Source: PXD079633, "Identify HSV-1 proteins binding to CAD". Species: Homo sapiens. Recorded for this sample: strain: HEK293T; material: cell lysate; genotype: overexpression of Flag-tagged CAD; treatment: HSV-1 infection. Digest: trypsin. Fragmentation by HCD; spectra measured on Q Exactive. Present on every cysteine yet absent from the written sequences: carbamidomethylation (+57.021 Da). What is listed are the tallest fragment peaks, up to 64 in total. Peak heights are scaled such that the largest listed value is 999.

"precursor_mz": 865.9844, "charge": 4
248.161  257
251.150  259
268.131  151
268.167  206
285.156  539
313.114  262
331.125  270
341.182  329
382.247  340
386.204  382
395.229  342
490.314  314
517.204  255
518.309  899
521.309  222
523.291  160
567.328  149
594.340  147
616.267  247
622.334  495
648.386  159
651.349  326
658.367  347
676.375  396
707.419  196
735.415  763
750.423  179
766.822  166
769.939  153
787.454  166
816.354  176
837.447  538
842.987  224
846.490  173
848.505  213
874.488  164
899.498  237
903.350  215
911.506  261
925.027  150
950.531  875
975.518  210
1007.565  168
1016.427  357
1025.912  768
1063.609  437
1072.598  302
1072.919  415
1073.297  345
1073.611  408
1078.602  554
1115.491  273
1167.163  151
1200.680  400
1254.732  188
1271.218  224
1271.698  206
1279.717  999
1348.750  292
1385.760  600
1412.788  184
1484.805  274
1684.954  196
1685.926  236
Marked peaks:
* 248.161 = y2
* 251.150 = internal LH
* 268.131 = b3-NH3
* 268.167 = internal PGL
* 285.156 = b3
* 386.204 = b4
* 395.229 = y3
* 518.309 = internal PGLLH
* 523.291 = y4
* 651.349 = y5
* 750.423 = y6
* 837.447 = y7
* 842.987 = y15²⁺
* 911.506 = y16²⁺
* 950.531 = y8
* 1025.912 = y28³⁺
* 1063.609 = y9
* 1078.602 = y30³⁺
* 1167.163 = y21²⁺
* 1200.680 = y10
* 1271.218 = y23-NH3²⁺
* 1279.717 = y23²⁺
* 1385.760 = y12
* 1484.805 = y13
* 1684.954 = y15
Proposed peptide: NLGTPGLLHPQTSPLLHSLVGQHILSVQQFTK
Conf.: near certain
Elemental formula: C157H254N44O44; Theoretical neutral mass: 3459.8991 Da; Bonds covered: 18 of 31; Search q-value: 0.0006; Organism: Homo sapiens; Measured neutral mass: 3459.908 Da; Specificity: one end was not made by the enzyme; Residues the ladder does not order: N1-L2, P5-H9, P10-Q11, T12-L16, S18-L19, G21-Q22, T31-K32